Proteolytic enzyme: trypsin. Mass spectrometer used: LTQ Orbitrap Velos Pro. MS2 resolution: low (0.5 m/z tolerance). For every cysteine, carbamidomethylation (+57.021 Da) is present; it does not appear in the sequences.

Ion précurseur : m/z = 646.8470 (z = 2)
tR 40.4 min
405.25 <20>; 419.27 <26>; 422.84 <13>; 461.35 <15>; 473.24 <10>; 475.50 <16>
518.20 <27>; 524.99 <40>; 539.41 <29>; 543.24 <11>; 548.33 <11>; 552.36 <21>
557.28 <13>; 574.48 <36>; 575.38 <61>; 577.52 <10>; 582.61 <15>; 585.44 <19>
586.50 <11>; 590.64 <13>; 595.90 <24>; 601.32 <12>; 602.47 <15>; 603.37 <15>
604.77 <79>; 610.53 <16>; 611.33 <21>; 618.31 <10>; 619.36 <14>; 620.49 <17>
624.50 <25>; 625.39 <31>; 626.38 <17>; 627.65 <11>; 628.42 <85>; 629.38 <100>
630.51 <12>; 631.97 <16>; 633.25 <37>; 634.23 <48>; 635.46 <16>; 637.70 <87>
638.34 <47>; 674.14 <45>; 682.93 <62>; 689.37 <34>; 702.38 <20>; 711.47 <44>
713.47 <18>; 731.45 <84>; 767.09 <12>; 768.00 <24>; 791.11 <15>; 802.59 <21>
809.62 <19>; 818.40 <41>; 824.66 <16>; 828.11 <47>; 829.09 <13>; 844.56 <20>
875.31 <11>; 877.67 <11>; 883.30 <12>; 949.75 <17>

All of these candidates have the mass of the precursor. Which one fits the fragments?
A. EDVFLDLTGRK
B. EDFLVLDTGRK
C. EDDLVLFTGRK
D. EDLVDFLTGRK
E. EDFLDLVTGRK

A = EDVFLDLTGRK.

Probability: 99%
Identified fragments: y4 at 461.35, y5 at 574.48, y6 at 689.37, y7 at 802.59, y8 at 949.75, y8++ at 475.50, y9++ at 524.99, y10++ at 582.61, b4-H2O at 473.24, p-H2O++ at 637.70